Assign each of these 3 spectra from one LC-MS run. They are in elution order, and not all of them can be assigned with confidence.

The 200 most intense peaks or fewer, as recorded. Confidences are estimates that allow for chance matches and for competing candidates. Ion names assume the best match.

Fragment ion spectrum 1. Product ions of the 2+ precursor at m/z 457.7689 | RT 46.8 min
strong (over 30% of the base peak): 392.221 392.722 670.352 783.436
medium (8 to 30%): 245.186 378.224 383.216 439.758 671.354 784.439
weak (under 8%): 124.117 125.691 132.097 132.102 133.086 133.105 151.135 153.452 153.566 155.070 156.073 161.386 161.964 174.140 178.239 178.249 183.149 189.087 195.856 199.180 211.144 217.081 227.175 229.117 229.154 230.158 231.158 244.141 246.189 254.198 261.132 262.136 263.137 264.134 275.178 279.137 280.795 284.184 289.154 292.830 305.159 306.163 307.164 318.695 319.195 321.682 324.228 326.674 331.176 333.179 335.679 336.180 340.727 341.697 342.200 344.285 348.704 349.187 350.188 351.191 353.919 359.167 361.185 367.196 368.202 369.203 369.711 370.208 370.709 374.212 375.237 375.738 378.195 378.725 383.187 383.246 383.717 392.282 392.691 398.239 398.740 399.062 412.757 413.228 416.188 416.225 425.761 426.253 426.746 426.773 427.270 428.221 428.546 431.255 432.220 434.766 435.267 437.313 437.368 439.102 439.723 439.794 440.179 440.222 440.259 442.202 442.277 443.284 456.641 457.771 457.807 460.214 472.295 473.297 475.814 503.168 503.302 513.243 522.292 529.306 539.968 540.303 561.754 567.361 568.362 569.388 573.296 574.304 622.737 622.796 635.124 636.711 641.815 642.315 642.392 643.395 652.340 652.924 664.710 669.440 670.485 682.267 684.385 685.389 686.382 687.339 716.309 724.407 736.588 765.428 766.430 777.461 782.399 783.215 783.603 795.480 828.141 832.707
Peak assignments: no assignments
Possible peptides: unidentified

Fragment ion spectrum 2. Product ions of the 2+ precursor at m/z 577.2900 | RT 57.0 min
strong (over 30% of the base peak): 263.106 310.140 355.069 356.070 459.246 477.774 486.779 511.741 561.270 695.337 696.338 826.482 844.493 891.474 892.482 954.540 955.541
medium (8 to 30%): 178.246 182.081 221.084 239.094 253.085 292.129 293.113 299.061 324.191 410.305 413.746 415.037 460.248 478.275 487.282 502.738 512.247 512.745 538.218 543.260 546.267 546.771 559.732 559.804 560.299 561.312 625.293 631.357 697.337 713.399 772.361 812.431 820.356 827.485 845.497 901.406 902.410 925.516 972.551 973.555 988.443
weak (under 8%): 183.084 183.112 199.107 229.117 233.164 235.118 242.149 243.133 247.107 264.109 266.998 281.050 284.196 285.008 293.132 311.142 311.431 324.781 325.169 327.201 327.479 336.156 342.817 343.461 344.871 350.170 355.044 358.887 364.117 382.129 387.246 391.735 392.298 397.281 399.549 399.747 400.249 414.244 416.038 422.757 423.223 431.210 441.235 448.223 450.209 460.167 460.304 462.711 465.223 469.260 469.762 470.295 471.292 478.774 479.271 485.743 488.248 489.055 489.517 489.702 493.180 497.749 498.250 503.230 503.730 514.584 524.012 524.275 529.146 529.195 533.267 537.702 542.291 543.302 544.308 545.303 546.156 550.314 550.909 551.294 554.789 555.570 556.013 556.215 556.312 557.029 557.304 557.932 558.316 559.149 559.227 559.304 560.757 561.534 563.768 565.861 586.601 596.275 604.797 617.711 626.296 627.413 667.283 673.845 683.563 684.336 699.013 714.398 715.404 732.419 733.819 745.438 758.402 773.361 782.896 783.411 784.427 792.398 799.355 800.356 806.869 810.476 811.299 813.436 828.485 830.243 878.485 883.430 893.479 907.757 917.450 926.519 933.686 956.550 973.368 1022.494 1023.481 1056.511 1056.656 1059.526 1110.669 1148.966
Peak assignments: no assignments
Possible peptides: none found

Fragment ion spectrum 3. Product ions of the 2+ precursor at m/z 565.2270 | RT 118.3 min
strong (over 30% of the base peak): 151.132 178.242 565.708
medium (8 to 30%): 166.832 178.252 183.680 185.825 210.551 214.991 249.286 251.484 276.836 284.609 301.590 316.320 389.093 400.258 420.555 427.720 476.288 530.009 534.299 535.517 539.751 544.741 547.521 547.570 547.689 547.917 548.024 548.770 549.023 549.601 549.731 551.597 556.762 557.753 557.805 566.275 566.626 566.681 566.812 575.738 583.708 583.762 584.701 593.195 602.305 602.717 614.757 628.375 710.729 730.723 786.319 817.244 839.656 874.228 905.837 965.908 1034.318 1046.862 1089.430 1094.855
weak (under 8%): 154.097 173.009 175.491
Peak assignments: no assignments
Possible peptides: no reliable match

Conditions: The analysed material came from Homo sapiens. Immunopeptidome study searching for HLA class I ligands derived from upstream open reading frames (uORFs) in malignant and benign tissues to find tumor-associated antigens. This deposit holds only benign CD34-enriched hematopoietic progenitor cells from five donors, each measured in 3 to 5 technical replicate injections. Conditions of this sample: material: CD34-enriched hematopoietic progenitor cells from mobilized blood; clinical group: benign (no hematological malignancy); extract: HLA class I peptides (W6/32 immunoaffinity); method: nano-LC-MS/MS, Orbitrap Fusion Lumos, CID, positive. No protease step here; the peptides were measured undigested. The spectra were recorded with CID fragmentation.